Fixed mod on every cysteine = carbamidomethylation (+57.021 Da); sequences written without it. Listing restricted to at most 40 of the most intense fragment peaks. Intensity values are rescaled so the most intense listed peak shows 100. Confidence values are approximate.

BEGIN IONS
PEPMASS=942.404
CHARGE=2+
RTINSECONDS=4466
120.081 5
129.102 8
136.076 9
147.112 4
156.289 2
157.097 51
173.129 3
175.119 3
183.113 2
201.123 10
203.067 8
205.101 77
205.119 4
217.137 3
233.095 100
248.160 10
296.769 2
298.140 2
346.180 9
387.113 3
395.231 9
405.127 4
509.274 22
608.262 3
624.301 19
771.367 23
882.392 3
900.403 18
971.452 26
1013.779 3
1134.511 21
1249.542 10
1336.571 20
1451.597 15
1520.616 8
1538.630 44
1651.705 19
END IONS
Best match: TMISDSDYAEFDNFTK, probability 0.99
Modified residues: none
Molecular formula: C82H118N18O31S
Calculated mass: 1882.7931 Da
Explained intensity: 87%
Cleavages seen: 14 of 15
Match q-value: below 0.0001
Organism: Solanum lycopersicum
Residues whose order the peaks leave open: T1-M2
What each peak is:
- y1, 147.112
- y2, 248.160
- y3, 395.231
- y4, 509.274
- y5, 624.301
- y6, 771.367
- y7, 900.403
- y8, 971.452
- y9, 1134.511
- y10, 1249.542
- y11, 1336.571
- y12, 1451.597
- y13, 1538.630
- y14, 1651.705
- b2, 233.095
- b3, 346.180
- y1-H2O, 129.102
- y7-H2O, 882.392
- y13-H2O, 1520.616
- a2, 205.101
- int(IS-CO), 173.129
- int(IS-H2O), 183.113
- int(IS), 201.123
- int(SD), 203.067
- int(SDSD), 405.127
- imm F, 120.081
- imm Y, 136.076

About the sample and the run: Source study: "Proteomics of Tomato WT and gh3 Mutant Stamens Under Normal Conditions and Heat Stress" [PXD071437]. Sample organism: Solanum lycopersicum. Stamens ground, lysed in SDT buffer, FASP tryptic digestion, nano-UPLC coupled to Q Exactive Plus orbitrap mass spectrometer. The proteins were cleaved with trypsin.